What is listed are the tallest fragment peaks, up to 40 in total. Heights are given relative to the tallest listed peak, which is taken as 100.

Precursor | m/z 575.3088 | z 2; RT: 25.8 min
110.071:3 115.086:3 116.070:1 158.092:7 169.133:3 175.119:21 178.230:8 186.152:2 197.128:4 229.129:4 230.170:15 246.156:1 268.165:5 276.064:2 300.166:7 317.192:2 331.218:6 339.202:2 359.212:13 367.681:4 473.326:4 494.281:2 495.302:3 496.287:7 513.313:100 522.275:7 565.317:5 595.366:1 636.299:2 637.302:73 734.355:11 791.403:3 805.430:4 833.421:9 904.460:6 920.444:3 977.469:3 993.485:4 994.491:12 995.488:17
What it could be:
1. (+229.16)-EYDPVAAR: confident
Calculated monoisotopic mass: 1148.6029 Da; Mass error: +0.1 ppm; Matched intensity: 80%; Protein match: Microtubule-associated protein RP/EB family member 1 (Mapre1, Q66HR2); Order not shown by the fragments: none
Interpreted peaks:
| m/z | ion |
|---|---|
| 513.313 | y_5 |
| 637.302 | b_3 |
| 175.119 | y_1 |
| 230.170 | intact tag |
| 359.212 | b_1 |
| 734.355 | b_4 |
| 833.421 | b_5 |
| 522.275 | b_2 |
| 158.092 | y_1-17 |
| 496.287 | y_5-17 |
| 300.166 | y_3-17 |
| 904.460 | b_6 |
| 331.218 | a_1 |
| 268.165 | internal PVA |
| 805.430 | a_5 |
| 197.128 | internal PV |
| 229.129 | y_2-17 |
| 169.133 | internal PV-28 |
| 791.403 | y_7 |
| 317.192 | y_3 |
| 494.281 | a_2 |
| 339.202 | internal PVAA |
| 246.156 | y_2 |

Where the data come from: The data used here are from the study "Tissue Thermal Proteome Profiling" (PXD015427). The sample under study is from Rattus norvegicus. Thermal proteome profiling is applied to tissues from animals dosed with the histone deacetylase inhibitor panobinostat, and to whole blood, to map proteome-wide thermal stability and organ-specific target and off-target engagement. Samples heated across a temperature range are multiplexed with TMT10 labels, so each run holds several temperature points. Protease: trypsin. MS2 spectra: HCD, acquired on Q Exactive.